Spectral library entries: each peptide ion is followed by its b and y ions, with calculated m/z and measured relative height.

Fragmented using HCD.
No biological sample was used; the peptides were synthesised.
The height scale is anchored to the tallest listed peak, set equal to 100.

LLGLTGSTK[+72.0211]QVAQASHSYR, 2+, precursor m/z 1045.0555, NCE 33
175.119|22 [y1]
227.175|24 [b2]
284.197|73 [b3]
338.182|13 [y2]
425.214|32 [y3]
555.350|4 [b6]
562.273|21 [y4]
649.305|36 [y5]
673.844|5 [y11^2]
720.342|47 [y6]
796.395|7 [y14^2]
846.919|17 [y15^2]
848.401|37 [y7]
919.438|100 [y8]
931.971|14 [y17^2]
1018.506|62 [y9]
1146.565|64 [y10]
1346.681|45 [y11]
1447.729|28 [y12]
1534.761|19 [y13]
1591.782|59 [y14]
1692.830|42 [y15]
1862.936|6 [y17]

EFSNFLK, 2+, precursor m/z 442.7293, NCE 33
147.113|89 [y1]
260.197|58 [y2]
261.158|5 [y4^2]
407.265|44 [y3]
478.193|4 [b4]
521.308|23 [y4]
608.340|100 [y5]
625.262|3 [b5]
755.409|7 [y6]

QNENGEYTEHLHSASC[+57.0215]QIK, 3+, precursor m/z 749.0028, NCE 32
147.113|67 [y1]
243.109|12 [b2]
260.197|20 [y2]
318.163|4 [y5^2]
388.255|6 [y3]
465.727|19 [y8^2]
486.194|4 [b4]
522.269|5 [y9^2]
548.286|14 [y4]
590.798|21 [y10^2]
635.318|8 [y5]
705.843|60 [y12^2]
706.355|34 [y6]
787.375|82 [y13^2]
793.387|77 [y7]
849.361|4 [b15^2]
851.896|13 [y14^2]
880.407|100 [y15^2]
929.376|6 [b16^2]
930.446|65 [y8]
937.429|39 [y16^2]
1001.950|4 [y17^2]
1043.530|27 [y9]
1180.589|2 [y10]
1309.632|2 [y11]
1315.555|10 [b11]
1573.743|5 [y13]

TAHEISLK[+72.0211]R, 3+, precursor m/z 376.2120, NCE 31
173.092|4 [b2]
175.119|35 [y1]
188.121|4 [y2^2]
220.100|3 [b4^2]
244.663|8 [y3^2]
276.642|2 [b5^2]
288.179|8 [y4^2]
310.151|16 [b3]
320.158|3 [b6^2]
375.235|100 [y2]
439.194|29 [b4]
477.772|8 [y7^2]
488.319|60 [y3]
513.291|10 [y8^2]
552.278|12 [b5]
575.351|49 [y4]
639.310|13 [b6]
688.435|7 [y5]
817.478|10 [y6]

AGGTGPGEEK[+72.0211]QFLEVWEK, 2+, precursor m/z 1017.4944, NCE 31
129.066|7 [b2]
147.113|36 [y1]
186.087|4 [b3]
276.155|36 [y2]
287.135|6 [b4]
344.156|9 [b5]
441.209|2 [b6]
462.235|100 [y3]
498.231|3 [b7]
561.303|53 [y4]
616.283|2 [b12^2]
627.273|6 [b8]
672.825|3 [b13^2]
690.346|43 [y5]
756.316|8 [b9]
768.883|1 [y11^2]
803.430|26 [y6]
845.920|94 [y13^2]
874.430|25 [y14^2]
924.954|8 [y15^2]
944.442|4 [b17^2]
950.498|44 [y7]
953.465|7 [y16^2]
956.432|3 [b10]
1078.557|25 [y8]
1084.491|9 [b11]
1231.559|4 [b12]
1278.673|27 [y9]
1344.643|1 [b13]
1407.715|28 [y10]
1473.686|2 [b14]
1536.758|7 [y11]
1572.754|1 [b15]
1593.780|2 [y12]
1690.832|12 [y13]
1747.854|5 [y14]
1887.876|1 [b17]
1905.923|1 [y16]

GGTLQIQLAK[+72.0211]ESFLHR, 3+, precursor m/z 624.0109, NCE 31
115.050|8 [b2]
175.119|100 [y1]
213.135|2 [y3^2]
216.098|30 [b3]
312.178|23 [y2]
425.262|20 [y3]
457.241|12 [b5]
494.764|9 [y7^2]
570.325|1 [b6]
572.330|12 [y4]
586.825|6 [y9^2]
606.335|44 [b11^2]
650.854|20 [y10^2]
659.362|16 [y5]
698.383|4 [b7]
707.396|27 [y11^2]
771.425|1 [y12^2]
788.405|53 [y6]
827.967|9 [y13^2]
988.521|17 [y7]
1059.558|19 [y8]
1172.642|18 [y9]
1300.701|6 [y10]